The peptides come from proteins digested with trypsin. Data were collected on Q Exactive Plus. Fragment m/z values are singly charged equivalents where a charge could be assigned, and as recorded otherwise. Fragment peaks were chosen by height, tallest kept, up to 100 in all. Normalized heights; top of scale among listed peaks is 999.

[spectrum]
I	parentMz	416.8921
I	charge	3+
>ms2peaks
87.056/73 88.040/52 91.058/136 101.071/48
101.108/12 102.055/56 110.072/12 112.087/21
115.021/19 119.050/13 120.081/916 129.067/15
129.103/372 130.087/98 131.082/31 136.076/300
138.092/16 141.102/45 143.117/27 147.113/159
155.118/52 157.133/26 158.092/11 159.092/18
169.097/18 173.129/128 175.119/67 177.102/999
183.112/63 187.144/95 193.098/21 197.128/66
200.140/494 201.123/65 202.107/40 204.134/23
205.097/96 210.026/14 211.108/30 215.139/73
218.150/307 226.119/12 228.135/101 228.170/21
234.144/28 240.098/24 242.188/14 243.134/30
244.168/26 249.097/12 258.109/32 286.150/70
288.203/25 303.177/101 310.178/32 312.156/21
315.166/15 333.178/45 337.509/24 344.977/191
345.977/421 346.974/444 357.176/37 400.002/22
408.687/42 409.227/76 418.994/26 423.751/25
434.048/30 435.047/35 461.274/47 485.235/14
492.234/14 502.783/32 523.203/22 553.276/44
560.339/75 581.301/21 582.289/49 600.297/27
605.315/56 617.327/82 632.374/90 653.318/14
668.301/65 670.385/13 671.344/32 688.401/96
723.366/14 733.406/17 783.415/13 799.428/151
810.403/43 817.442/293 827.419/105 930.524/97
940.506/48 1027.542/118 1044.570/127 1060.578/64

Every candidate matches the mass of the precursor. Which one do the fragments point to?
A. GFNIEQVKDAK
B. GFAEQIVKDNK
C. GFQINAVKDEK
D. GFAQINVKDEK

Answer: A

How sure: firm
Annotated peaks: immonium N at 87.056 | immonium D at 88.040 | immonium Q at 101.071 | immonium K at 101.108 | immonium E at 102.055 | immonium F at 120.081 | y1-H2O at 129.103 | y1-NH3 at 130.087 | y1 at 147.113 | a2 at 177.102 | y2-H2O at 200.140 | y2-NH3 at 201.123 | b2 at 205.097 | int(IE-CO) at 215.139 | y2 at 218.150 | int(NI) at 228.135 | int(VK) at 228.170 | int(EQ-H2O) at 240.098 | int(IE) at 243.134 | int(EQ) at 258.109 | y3-H2O at 315.166 | y3 at 333.178 | int(NIE) at 357.176 | y7²⁺ at 409.227 | y4 at 461.274 | int(NIEQ) at 485.235 | y5 at 560.339 | y6-H2O at 670.385 | y6 at 688.401 | y7-H2O at 799.428 | y7 at 817.442 | y8 at 930.524 | y9-NH3 at 1027.542 | y9 at 1044.570